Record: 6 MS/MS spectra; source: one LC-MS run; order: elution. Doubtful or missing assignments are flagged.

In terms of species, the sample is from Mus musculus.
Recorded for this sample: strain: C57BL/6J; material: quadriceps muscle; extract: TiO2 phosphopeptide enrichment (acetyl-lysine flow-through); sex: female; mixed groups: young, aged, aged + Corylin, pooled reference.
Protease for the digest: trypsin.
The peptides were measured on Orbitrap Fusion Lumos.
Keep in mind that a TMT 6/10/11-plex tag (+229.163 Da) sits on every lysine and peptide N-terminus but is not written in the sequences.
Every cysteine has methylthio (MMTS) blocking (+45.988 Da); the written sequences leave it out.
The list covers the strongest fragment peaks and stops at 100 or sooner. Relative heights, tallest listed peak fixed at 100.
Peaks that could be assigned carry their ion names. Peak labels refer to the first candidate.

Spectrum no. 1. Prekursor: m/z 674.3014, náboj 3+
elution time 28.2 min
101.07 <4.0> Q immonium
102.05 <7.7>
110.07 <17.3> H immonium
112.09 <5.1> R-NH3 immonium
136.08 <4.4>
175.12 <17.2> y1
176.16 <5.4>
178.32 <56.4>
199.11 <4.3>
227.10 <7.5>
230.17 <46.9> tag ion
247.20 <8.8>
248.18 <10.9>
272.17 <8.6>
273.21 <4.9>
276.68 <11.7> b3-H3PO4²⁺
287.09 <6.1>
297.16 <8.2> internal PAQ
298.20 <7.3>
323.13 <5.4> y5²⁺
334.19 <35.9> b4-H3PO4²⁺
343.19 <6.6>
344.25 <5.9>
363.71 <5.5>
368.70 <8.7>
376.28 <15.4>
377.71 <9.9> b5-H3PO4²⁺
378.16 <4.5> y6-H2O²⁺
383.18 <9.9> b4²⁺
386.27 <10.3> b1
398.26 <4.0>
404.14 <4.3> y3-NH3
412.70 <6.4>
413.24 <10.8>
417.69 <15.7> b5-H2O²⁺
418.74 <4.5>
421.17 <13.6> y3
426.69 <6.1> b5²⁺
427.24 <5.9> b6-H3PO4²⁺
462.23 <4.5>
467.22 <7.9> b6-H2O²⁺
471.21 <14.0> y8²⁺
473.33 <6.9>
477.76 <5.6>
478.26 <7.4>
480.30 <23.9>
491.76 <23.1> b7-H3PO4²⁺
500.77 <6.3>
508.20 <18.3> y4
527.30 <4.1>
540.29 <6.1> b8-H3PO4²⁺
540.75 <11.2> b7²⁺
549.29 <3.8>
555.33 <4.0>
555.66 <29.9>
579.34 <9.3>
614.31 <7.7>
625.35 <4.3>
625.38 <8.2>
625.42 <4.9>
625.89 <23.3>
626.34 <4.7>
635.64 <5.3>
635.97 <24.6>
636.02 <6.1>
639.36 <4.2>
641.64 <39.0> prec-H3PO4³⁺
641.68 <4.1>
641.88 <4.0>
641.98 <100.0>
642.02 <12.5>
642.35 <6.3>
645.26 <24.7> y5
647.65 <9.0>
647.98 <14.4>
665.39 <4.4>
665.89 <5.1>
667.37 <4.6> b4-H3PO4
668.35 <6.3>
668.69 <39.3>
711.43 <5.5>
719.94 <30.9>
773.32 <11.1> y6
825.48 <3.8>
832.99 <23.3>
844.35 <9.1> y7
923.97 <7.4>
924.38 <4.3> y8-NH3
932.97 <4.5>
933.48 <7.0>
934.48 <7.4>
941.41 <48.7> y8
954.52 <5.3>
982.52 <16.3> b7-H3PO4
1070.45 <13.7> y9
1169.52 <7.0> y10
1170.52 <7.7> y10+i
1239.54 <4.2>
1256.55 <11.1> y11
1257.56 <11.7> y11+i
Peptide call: RPS(ph)DSVQ(deam)PAQHSPCR
Certainty: 0.90

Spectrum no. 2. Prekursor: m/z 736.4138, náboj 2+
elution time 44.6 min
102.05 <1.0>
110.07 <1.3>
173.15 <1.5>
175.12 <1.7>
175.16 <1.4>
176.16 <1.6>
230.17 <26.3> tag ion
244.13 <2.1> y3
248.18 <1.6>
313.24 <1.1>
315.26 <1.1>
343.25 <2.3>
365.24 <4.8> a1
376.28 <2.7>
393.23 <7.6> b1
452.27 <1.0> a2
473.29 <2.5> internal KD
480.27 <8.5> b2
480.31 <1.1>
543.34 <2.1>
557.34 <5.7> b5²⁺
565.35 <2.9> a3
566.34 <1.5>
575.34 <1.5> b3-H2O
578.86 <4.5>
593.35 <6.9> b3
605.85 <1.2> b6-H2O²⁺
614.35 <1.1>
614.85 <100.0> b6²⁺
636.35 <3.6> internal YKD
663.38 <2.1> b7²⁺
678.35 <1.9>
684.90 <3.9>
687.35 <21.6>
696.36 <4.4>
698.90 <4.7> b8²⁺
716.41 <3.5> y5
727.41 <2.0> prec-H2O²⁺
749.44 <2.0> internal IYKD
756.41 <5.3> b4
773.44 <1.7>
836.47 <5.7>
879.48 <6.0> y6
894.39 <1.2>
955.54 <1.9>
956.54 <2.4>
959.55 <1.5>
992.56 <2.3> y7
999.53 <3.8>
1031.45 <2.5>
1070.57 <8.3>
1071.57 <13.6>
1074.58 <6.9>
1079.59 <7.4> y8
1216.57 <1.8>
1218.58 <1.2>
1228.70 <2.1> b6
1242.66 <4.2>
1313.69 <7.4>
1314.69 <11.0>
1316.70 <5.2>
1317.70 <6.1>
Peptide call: YSIYKDPAG
Certainty: 0.99

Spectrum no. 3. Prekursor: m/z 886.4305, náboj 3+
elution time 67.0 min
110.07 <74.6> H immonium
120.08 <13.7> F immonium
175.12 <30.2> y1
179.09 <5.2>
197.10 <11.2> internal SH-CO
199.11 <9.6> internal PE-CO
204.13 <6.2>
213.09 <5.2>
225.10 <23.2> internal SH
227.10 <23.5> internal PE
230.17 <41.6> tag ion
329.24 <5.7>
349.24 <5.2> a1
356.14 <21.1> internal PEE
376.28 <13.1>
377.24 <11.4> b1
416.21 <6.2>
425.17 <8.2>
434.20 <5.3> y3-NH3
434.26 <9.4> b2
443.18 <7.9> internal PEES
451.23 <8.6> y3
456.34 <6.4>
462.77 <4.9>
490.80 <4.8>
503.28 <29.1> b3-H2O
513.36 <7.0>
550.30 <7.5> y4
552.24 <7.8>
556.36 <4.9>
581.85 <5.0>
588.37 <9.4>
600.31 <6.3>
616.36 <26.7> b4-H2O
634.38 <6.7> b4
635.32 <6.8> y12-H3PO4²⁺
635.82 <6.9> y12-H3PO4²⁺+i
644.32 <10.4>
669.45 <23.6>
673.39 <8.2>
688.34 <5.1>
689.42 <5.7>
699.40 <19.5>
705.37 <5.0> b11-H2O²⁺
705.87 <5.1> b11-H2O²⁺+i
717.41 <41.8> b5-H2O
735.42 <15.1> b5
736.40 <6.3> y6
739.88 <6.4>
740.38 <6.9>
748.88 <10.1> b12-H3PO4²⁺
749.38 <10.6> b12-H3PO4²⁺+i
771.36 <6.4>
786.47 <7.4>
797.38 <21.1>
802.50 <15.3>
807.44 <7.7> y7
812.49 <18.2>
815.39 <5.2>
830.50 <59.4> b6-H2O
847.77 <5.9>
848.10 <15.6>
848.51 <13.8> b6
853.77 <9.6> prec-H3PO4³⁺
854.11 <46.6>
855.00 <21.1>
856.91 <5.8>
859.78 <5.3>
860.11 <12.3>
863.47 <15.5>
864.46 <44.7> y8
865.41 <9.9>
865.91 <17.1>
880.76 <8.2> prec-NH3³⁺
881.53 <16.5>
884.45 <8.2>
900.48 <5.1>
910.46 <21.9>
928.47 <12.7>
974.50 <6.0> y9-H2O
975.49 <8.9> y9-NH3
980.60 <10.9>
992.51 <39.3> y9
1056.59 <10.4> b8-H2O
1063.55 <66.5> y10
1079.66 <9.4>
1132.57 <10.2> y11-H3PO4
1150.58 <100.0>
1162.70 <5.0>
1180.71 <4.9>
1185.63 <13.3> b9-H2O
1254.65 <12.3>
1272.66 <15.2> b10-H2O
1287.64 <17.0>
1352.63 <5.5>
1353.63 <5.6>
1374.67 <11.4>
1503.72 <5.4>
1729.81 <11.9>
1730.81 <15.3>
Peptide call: FGSLTLPEESHS(ph)AQGASVVFQ(deam)R
Certainty: 0.85
Competing matches: something unlisted - 0.15

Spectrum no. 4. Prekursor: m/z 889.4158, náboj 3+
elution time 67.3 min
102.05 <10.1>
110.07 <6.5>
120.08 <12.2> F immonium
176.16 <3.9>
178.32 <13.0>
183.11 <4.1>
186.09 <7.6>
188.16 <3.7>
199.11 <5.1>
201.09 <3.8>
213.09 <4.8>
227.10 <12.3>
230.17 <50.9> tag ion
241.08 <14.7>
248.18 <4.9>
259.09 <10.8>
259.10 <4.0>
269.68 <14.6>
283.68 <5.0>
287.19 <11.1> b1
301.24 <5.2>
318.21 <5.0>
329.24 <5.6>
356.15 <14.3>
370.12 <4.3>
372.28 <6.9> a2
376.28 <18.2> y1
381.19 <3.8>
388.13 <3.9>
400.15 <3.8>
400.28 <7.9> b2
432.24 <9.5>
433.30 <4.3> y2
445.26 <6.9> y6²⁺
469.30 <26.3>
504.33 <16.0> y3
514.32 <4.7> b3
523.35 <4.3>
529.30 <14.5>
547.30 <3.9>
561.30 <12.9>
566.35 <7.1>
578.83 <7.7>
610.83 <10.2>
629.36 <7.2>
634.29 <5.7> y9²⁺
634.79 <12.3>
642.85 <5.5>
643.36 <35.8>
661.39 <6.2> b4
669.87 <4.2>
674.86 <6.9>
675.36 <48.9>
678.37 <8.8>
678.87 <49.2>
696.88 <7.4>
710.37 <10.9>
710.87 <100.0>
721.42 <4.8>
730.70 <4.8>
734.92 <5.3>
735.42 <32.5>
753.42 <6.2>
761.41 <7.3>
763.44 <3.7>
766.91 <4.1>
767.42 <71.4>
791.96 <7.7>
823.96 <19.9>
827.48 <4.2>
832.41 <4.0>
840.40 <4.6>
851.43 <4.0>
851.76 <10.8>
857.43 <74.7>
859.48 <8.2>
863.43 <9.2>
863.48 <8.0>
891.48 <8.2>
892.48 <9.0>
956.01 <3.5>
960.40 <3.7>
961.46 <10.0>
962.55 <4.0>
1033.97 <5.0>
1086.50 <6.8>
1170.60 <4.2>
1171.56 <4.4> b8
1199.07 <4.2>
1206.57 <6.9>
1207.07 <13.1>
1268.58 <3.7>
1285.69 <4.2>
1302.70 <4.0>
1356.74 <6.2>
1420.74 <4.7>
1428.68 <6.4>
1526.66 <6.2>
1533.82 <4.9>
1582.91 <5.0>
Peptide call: GINFT(ph)Q(deam)LSIDNCDRNDAGK
Certainty: 0.60
Competing matches: GINFT(ph)QLSIDNCDRNDAGK isolated at M+1 - 0.15; GINFT(ph)QLSIDN(deam)CDRNDAGK - 0.10; something unlisted - 0.15

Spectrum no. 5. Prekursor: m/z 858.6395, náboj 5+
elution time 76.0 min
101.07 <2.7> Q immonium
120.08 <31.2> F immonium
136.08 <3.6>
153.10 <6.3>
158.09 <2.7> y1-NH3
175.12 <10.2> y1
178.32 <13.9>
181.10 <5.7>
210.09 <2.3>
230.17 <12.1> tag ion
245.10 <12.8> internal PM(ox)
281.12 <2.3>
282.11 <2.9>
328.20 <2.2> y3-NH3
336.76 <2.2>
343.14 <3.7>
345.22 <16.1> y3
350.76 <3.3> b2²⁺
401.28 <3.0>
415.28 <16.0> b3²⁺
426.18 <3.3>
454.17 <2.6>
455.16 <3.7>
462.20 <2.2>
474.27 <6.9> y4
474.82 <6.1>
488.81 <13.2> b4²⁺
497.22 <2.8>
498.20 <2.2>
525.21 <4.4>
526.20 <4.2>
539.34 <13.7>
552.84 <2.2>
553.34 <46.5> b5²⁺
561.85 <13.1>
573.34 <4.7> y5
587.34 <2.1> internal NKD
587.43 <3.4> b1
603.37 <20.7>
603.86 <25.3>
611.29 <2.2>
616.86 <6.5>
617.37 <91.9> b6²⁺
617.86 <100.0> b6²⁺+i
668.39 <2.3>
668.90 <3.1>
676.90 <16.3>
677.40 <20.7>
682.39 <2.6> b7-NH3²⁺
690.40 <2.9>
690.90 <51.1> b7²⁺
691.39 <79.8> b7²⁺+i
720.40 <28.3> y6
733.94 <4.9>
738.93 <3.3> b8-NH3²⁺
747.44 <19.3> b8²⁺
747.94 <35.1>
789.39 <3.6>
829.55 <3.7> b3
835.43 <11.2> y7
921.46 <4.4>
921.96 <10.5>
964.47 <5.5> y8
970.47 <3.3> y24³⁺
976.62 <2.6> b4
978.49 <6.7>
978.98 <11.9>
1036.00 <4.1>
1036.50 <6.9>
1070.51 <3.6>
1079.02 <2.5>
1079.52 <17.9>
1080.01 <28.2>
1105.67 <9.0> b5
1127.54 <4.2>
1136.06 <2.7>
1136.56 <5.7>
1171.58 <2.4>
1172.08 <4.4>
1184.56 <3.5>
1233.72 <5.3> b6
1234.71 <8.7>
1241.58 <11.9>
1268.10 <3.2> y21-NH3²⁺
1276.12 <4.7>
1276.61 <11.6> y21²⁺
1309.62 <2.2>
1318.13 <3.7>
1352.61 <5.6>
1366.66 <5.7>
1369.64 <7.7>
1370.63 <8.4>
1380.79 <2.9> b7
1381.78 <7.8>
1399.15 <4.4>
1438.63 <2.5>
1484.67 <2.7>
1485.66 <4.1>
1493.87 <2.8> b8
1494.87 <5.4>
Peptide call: KIEFEQFLPM(ox)MQAISNNKDQGGDEDFVEGLR
Certainty: 0.65
Competing matches: KIEFEQFLPMM(ox)QAISNNKDQGGDEDFVEGLR - 0.05; something unlisted - 0.30

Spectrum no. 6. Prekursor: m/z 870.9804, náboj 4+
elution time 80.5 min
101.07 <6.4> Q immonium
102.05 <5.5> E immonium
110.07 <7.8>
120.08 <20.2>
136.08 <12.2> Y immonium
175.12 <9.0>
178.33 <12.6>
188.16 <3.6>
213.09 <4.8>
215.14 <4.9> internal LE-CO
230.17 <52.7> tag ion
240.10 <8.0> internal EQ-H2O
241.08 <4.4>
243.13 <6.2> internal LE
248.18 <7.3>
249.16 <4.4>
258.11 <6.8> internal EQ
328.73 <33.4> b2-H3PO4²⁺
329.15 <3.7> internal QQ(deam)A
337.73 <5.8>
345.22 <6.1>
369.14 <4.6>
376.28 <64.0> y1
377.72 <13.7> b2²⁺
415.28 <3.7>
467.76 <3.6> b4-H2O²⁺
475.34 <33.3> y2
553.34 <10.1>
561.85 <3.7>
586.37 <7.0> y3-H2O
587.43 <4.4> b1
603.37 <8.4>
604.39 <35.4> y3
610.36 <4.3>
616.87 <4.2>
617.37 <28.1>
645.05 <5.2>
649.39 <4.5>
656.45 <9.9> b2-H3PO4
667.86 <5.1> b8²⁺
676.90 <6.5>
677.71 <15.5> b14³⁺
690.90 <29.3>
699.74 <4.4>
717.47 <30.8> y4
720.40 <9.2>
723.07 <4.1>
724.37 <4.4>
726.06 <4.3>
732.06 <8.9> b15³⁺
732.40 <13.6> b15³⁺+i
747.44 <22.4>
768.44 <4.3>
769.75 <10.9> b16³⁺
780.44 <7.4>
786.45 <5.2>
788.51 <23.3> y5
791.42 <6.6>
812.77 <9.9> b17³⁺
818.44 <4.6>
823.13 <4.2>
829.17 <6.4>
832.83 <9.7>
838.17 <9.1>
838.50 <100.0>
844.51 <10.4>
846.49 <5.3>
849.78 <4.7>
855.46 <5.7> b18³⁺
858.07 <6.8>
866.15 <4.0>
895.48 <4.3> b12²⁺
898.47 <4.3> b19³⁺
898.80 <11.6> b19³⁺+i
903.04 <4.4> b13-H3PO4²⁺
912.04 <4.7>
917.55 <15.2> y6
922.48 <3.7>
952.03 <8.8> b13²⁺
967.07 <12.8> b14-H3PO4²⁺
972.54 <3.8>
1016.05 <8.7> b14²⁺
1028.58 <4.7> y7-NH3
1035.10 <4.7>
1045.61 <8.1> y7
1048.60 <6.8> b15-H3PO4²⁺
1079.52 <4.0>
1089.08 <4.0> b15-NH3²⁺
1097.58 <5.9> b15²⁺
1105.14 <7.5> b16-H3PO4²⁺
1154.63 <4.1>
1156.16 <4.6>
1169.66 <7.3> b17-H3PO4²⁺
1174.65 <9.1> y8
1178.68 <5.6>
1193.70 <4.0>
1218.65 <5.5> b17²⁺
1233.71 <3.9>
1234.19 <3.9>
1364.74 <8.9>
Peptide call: KS(ph)PTGPLDRDALLQYLEQQ(deam)ALEVK
Certainty: 0.90